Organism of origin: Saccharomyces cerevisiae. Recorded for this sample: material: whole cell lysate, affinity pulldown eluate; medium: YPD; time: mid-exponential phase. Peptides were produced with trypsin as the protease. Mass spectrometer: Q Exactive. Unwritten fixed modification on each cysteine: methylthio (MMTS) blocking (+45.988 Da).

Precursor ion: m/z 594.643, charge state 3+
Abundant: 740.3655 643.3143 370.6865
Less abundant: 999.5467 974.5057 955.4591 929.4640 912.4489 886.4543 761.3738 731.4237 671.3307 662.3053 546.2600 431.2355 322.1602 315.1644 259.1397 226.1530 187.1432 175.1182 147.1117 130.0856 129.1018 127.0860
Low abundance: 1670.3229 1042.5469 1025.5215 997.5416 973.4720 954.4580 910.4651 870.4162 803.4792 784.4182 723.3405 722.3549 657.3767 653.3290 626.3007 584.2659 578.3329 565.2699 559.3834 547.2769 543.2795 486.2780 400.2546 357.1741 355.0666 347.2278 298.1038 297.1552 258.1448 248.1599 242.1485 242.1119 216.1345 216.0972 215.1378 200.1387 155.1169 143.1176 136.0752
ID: SK[+43.0058]IQDKEGIPPDQQR (prob. 45%) / [+43.0058]-SKIQDKEGIPPDQQR (prob. 40%)
The site of the modification is ambiguous.
Fragment assignments under the best match:
mz,ion
175.12,y1
242.11,b2-NH3
242.15,internal-IQ
258.14,internal-KE
259.14,b2
297.16,internal-KEG-H2O
315.16,internal-KEG
322.16,y5++
357.17,internal-IQD
370.69,y6++
431.24,y3
546.26,y4
643.31,y5
722.35,y6-H2O
723.34,y6-NH3
740.37,y6
910.47,y8
929.46,b8
1025.52,b9-NH3
1042.55,b9